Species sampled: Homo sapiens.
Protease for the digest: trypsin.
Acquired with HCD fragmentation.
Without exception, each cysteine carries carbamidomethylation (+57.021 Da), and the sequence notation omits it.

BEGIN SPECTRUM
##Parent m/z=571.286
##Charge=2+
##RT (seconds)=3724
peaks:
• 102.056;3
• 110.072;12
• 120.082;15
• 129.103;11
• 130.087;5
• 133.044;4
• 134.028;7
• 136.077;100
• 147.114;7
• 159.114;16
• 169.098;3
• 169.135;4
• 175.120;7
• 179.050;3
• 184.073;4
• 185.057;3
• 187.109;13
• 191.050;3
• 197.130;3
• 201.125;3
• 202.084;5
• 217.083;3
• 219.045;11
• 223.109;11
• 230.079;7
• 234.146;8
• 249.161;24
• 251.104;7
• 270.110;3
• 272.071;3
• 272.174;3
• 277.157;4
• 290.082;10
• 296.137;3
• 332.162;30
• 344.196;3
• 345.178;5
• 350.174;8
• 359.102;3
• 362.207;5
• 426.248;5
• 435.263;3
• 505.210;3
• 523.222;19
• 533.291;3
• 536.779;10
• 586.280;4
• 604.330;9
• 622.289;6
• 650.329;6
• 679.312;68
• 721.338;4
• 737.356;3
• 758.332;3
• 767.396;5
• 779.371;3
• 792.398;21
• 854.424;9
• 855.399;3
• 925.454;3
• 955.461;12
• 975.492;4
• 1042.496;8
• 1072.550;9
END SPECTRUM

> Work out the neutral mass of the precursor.
From (m/z − 1.00728) × 2 we get 1140.557 Da.

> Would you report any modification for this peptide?
Yes, record deamidation on Q8.

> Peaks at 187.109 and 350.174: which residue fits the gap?
Spacing 163.065 -> tyrosine (Y), residue mass 163.063.

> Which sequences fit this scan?
VSYIGVCQ[Deamidated]SK [99%]

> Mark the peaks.
129.10 is y1-H2O, 130.09 is y1-NH3, 133.04 is immonium C(cam), 136.08 is immonium Y, 147.11 is y1, 159.11 is a2, 169.10 is b2-H2O, 187.11 is b2, 217.08 is int Q[Deamidated]S, 223.11 is int SY-CO, 234.15 is y2, 249.16 is int YI-CO, 251.10 is int SY, 277.16 is int YI, 290.08 is int CQ[Deamidated], 332.16 is b3-H2O, 345.18 is y3-H2O, 350.17 is b3, 505.21 is y4-H2O, 523.22 is y4, 622.29 is y5, 679.31 is y6, 792.40 is y7, 955.46 is y8, 1042.50 is y9

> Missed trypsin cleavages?
Zero missed sites.